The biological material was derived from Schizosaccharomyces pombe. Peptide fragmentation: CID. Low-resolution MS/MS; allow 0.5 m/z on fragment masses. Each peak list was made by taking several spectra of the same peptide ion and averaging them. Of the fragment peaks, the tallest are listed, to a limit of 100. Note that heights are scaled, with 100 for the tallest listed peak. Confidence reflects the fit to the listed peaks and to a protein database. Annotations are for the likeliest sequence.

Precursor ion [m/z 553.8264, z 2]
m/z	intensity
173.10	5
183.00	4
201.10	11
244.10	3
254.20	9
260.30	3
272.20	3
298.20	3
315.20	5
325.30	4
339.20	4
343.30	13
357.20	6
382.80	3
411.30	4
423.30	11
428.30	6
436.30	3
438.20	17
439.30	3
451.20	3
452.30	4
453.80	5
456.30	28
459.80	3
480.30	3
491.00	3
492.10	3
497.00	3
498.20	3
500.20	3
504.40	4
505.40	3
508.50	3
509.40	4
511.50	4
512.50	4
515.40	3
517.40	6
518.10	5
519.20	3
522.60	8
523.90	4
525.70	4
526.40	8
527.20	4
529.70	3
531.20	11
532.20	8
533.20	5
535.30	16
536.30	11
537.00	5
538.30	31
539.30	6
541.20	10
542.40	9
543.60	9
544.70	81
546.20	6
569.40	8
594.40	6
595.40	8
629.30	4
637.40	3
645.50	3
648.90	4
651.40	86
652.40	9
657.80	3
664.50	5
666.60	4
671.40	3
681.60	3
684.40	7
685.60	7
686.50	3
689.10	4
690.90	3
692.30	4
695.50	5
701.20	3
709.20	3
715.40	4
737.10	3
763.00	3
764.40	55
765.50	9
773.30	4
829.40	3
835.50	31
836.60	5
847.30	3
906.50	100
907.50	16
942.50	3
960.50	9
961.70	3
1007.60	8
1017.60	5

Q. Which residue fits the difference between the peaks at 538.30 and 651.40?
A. A difference of 113.10 is observed; it matches leucine or isoleucine (L/I), residue mass 113.08.

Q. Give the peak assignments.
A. 260.30 is y2 +LK, 423.30 is y3 +Y, 538.30 is y4 +D, 651.40 is y5 +I, 764.40 is y6 +I, 835.50 is y7 +A, 906.50 is y8 +A, 1007.60 is y9 +T, 201.10 is b2 +VT, 272.20 is b3 +A, 343.30 is b4 +A, 456.30 is b5 +I, 569.40 is b6 +I, 684.40 is b7 +D, 960.50 is b9 +YL, 254.20 is b3-H2O, 438.20 is b5-H2O, 942.50 is b9-H2O, 173.10 is a2, 244.10 is a3, 315.20 is a4, 544.70 is precursor-H2O++, 439.30 is b5-H2O M+1, 539.30 is y4 M+1, 652.40 is y5 M+1, 765.50 is y6 M+1, 836.60 is y7 M+1, 907.50 is y8 M+1

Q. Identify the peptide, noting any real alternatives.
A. VTAAIIDYLK
How sure: 99%
Lower-ranked matches: none close

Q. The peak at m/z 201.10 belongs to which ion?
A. The peak at m/z 201.10 comes from b2, that is, the first 2 residues (VT), charge 1+.

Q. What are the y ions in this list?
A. y2, y3, y4, y5, y6, y7, y8 and y9.

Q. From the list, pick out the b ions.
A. b2, b3, b4, b5, b6, b7 and b9.

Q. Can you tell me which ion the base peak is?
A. The ion y8 gives the peak at m/z 906.50; it corresponds to the last 8 residues (AAIIDYLK), charge 1+.